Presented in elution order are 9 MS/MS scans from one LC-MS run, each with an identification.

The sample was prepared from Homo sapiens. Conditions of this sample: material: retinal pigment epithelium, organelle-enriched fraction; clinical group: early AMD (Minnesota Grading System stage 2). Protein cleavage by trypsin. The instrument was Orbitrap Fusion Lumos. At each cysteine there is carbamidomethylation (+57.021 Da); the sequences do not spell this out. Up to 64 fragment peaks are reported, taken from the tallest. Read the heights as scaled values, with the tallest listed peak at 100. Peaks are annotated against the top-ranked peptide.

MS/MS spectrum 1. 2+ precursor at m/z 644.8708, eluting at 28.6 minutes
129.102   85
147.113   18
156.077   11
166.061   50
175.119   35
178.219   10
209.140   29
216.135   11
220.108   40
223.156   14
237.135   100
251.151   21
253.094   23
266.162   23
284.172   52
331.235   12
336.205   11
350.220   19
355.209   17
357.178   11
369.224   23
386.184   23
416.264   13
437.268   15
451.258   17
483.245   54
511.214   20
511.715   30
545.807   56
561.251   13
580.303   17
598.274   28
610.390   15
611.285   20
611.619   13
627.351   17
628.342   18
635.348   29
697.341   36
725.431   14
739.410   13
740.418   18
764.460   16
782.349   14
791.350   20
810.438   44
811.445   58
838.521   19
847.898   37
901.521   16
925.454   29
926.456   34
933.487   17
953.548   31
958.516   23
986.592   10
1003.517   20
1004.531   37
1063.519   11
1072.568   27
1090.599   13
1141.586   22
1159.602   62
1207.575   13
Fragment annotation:
175.119,y1
336.205,b3
369.224,y3
545.807,y9++
725.431,y6
838.521,y7
953.548,y8
1090.599,y9
Match: VVHDLDKLPPR
Certainty: 0.90

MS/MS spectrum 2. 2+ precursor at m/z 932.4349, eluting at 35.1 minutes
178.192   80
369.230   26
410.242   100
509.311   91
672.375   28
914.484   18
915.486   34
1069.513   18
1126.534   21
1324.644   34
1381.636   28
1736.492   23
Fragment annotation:
369.230,y3
1069.513,y10
1126.534,y11
1324.644,y13
1381.636,y14
Match: GEAGPAGPTGPAGECSVPPR
Certainty: 0.90

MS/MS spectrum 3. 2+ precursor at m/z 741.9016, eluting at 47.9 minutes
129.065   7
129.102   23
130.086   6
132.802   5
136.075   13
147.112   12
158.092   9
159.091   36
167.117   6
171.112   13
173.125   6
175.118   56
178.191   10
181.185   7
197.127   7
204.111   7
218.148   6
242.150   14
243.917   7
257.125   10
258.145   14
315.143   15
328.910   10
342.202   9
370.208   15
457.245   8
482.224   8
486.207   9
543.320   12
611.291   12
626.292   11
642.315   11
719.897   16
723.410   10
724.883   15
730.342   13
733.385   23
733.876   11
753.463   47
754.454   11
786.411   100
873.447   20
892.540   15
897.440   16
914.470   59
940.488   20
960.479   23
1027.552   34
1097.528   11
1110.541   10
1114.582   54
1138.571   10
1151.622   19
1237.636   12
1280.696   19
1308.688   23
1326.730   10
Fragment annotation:
158.092,y1-NH3
159.091,W immonium
175.118,y1
315.143,b2
543.320,y5
730.342,b5
733.385,p-NH3++
753.463,y7
892.540,y8-NH3
940.488,b7
1138.571,b9
1151.622,y10-NH3
1237.636,b10
1280.696,a11
1308.688,b11
Match: WQQMRPIPTVAR
Certainty: 0.99

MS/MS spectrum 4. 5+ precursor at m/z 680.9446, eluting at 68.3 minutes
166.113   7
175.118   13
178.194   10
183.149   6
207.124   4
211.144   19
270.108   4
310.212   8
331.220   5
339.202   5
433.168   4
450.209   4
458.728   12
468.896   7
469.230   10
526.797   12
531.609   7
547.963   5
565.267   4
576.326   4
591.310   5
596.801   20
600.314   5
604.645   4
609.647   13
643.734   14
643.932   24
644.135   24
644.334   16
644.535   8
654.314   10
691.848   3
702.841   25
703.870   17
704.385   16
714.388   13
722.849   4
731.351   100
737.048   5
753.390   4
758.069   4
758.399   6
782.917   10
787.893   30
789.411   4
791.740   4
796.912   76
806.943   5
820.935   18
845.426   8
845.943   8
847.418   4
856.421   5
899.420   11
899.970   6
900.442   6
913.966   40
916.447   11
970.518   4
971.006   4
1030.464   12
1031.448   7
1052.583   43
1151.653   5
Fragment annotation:
166.113,y2++
175.118,y1
183.149,internal-PI-CO
211.144,internal-PI
270.108,internal-GPD
331.220,y2
433.168,internal-GPDY
458.728,y7++
468.896,y11+++
469.230,y11+++ isotope
531.609,b14+++
565.267,b10++
596.801,y9++
609.647,b16+++
643.734,y27^5
643.932,y27^5 isotope
644.135,y27^5 2nd isotope
644.334,y27^5 3rd isotope
654.314,y10++
691.848,b12++
702.841,y11++
731.351,y12++
737.048,b20+++
758.069,y19+++
758.399,y19+++ isotope
787.893,y13++
796.912,b14++
847.418,y14-H2O++
856.421,y14++
899.420,y7-NH3
913.966,b16++
916.447,y7
970.518,b17++
1030.464,b9
Match: ADFREPNAEVPRPIPHIGPDYIPTEEERR
Certainty: 0.90

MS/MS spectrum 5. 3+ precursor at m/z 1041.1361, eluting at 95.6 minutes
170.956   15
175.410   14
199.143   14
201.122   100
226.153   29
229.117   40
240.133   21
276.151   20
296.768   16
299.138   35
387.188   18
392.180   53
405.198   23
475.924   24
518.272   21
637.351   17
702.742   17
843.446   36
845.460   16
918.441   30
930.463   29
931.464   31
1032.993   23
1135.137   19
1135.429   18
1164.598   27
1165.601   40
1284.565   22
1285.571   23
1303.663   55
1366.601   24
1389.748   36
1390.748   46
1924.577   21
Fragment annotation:
201.122,a2
226.153,internal-KP
229.117,b2
276.151,y2
387.188,y3-H2O
392.180,b3
405.198,y3
518.272,y4
843.446,y7
930.463,y8
931.464,y8 isotope
1303.663,y11
Match: DIYYNNM[Oxidation]EEVCGGEKPYLSPDILEEK
Certainty: 0.90

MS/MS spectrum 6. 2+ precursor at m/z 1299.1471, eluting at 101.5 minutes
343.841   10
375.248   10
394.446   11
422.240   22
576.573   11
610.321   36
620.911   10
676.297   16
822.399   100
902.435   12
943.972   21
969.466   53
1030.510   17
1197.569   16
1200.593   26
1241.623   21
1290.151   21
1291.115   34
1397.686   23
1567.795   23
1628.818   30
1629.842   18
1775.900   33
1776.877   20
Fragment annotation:
422.240,y3
610.321,y5
676.297,internal-PDSTFQ
822.399,y7
902.435,b9
969.466,y8
1030.510,b10
1197.569,y10
1200.593,b12
1290.151,p-H2O++
1397.686,y12
1567.795,y14
1628.818,b16
1775.900,b17
Match: KLTAGEACAQGLVTEVFPDSTFQK
Certainty: 0.90

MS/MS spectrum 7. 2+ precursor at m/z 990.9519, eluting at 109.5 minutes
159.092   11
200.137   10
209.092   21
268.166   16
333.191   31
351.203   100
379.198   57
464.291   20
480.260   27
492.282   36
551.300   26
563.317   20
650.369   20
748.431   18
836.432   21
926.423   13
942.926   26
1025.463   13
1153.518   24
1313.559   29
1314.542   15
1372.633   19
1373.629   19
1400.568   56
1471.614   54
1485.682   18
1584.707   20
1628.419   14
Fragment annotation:
159.092,W immonium
209.092,b2-H2O
268.166,internal-PGL
333.191,y2
379.198,b4-H2O
480.260,y3
492.282,b5-H2O
551.300,y4
563.317,b6-H2O
650.369,y5
836.432,y7
926.423,y17++
1153.518,y10
1313.559,y11
1400.568,y12
1471.614,y13
1584.707,y14
Match: EPGLLASCSDDGEVAFWK
Certainty: 0.99

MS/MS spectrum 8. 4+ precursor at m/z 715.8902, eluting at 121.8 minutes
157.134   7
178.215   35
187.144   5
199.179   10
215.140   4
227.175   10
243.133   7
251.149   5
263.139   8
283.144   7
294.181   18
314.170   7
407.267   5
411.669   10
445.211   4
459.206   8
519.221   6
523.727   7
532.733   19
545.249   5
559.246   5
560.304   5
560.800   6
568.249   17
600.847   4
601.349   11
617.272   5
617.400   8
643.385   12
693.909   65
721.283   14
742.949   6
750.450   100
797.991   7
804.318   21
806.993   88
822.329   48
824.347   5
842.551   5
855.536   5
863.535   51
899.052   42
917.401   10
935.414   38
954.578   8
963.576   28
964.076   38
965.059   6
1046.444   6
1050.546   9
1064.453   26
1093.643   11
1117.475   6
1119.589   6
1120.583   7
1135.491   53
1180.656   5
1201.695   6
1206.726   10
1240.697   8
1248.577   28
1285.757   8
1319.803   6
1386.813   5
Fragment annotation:
187.144,internal-TL-CO
199.179,internal-LL-CO
215.140,internal-TL
227.175,internal-LL
243.133,internal-LE
294.181,y2
314.170,internal-LEA
407.267,y3
411.669,b7++
459.206,b8-H2O++
519.221,b4
523.727,b9-H2O++
532.733,b9++
559.246,b10-H2O++
568.249,b10++
617.400,y5
643.385,y11++
693.909,y12++
721.283,b6
750.450,y13++
797.991,y14-H2O++
804.318,b7-H2O
806.993,y14++
822.329,b7
842.551,y7
863.535,y15++
899.052,y16++
917.401,b8-H2O
935.414,b8
954.578,y17-H2O++
963.576,y17++
964.076,y17++ isotope
1046.444,b9-H2O
1064.453,b9
1117.475,b10-H2O
1135.491,b10
1248.577,b11
1285.757,y11
1386.813,y12
Match: KTCESDTLEALLLTASERPKPLLFK
Certainty: 0.99

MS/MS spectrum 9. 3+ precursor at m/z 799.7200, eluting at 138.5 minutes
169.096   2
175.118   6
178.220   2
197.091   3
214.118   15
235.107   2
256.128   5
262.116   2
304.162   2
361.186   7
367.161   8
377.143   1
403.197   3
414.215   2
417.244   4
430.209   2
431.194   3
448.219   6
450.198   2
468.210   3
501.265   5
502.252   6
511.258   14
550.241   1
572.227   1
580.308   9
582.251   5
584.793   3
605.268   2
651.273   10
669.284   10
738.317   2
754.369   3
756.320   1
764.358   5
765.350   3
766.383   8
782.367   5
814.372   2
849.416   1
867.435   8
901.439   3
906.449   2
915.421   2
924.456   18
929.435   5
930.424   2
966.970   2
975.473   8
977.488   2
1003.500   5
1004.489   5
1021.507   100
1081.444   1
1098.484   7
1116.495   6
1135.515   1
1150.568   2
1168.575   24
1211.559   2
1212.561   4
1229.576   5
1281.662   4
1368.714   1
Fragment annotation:
175.118,y1
197.091,b2-NH3
214.118,b2
235.107,internal-FS
256.128,internal-PGT
262.116,internal-NF
304.162,y2
361.186,b3
367.161,internal-PPGD
403.197,internal-FPGT
417.244,y3
430.209,b4-H2O
431.194,b4-NH3
448.219,b4
468.210,internal-PPGDT
502.252,y8-H2O++
511.258,y8++
572.227,internal-PGDTNS
580.308,y4
582.251,internal-PPGDTN
584.793,y9++
605.268,internal-PGTWY
766.383,y5
814.372,b8
849.416,y6-H2O
867.435,y6
906.449,y7-H2O
915.421,b9
924.456,y7
975.473,y17++
1003.500,y8-H2O
1004.489,y8-NH3
1021.507,y8
1098.484,b11-H2O
1116.495,b11
1150.568,y9-H2O
1168.575,y9
1211.559,b12-H2O
1212.561,b12-NH3
1229.576,b12
1281.662,y10
Match: VNFSPPGDTNSLFPGTWYLER
Certainty: 0.99